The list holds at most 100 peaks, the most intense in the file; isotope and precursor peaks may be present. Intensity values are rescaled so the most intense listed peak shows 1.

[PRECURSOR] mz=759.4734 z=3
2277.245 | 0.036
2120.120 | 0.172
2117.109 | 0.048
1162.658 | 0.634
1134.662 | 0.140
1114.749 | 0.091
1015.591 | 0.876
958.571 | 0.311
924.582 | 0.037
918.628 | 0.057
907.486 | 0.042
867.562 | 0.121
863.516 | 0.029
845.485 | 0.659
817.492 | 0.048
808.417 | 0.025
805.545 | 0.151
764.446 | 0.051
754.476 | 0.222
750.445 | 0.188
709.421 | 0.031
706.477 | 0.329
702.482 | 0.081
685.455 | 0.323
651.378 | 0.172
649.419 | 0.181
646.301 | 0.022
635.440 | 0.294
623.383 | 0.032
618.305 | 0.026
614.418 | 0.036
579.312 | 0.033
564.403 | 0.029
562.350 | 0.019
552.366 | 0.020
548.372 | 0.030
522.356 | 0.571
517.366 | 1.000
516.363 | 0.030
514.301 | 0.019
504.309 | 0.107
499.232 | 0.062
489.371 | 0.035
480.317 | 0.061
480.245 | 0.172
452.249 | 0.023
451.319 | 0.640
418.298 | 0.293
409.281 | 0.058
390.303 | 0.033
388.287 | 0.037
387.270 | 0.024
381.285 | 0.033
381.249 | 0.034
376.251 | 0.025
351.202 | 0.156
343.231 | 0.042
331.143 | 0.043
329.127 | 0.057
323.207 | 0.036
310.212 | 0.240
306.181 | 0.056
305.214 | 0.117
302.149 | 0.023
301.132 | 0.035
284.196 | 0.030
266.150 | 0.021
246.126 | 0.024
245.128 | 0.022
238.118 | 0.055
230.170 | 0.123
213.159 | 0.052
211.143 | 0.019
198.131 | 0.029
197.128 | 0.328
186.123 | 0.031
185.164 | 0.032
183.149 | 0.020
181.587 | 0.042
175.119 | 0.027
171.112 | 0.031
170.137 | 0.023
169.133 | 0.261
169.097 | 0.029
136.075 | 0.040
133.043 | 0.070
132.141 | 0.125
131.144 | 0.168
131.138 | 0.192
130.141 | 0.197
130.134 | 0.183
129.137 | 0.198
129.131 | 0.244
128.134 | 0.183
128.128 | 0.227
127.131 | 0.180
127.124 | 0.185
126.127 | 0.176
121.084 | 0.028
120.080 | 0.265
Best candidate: [TMTpro]-LVPAC[Carbamidomethyl]IGFPVLVALAK[TMTpro] [very high]
Molecular formula: C96[13C]14H184N20[15N]4O24S
Matched intensity: 79%
Bond coverage: 14 of 15
Neutral mass: 2275.398 Da
Specificity: one end was not made by the enzyme
Order not shown by the fragments: P9-V10
Peak identities: 120.08 is imm. F, 121.08 is imm. F M+1, 126.13 is reporter ion, 127.12 is reporter ion, 127.13 is reporter ion, 128.13 is reporter ion, 128.13 is reporter ion, 129.13 is reporter ion, 129.14 is reporter ion, 130.13 is reporter ion, 130.14 is reporter ion, 131.14 is reporter ion, 131.14 is reporter ion, 132.14 is reporter ion, 133.04 is imm. C(cam), 169.10 is int PA, 169.13 is int VP-CO, 170.14 is int VP-CO M+1, 171.11 is int IG, 185.16 is int VL-CO, 197.13 is int VP, 198.13 is int VP M+1, 213.16 is int VL, 245.13 is int FP, 284.20 is int LVA, 302.15 is int GFP, 305.21 is intact tag, 310.21 is int PVL, 329.13 is int PAC[Carbamidomethyl], 331.14 is int C[Carbamidomethyl]IG, 390.30 is a1, 409.28 is int PVLV, 418.30 is b1, 451.32 is y1, 480.32 is int PVLVA, 489.37 is a2, 499.23 is int PAC[Carbamidomethyl]IG, 517.37 is b2, 522.36 is y2, 614.42 is b3, 635.44 is y3, 646.30 is int PAC[Carbamidomethyl]IGF, 685.46 is b4, 706.48 is y4, 805.55 is y5, 817.49 is a5, 845.49 is b5, 918.63 is y6, 958.57 is b6, 1015.59 is b7, 1114.75 is y8, 1134.66 is a8, 1162.66 is b8

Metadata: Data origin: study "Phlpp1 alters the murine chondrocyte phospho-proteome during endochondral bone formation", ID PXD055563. The biological material was derived from Mus musculus. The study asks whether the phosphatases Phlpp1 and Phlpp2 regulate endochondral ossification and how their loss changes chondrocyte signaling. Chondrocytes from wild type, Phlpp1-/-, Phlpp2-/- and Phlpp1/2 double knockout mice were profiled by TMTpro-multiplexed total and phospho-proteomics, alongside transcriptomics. Sample details: material: chondrocytes; extract: total protein (unenriched); fraction: 11. The digestion used trypsin. These spectra were measured on Orbitrap Fusion Lumos.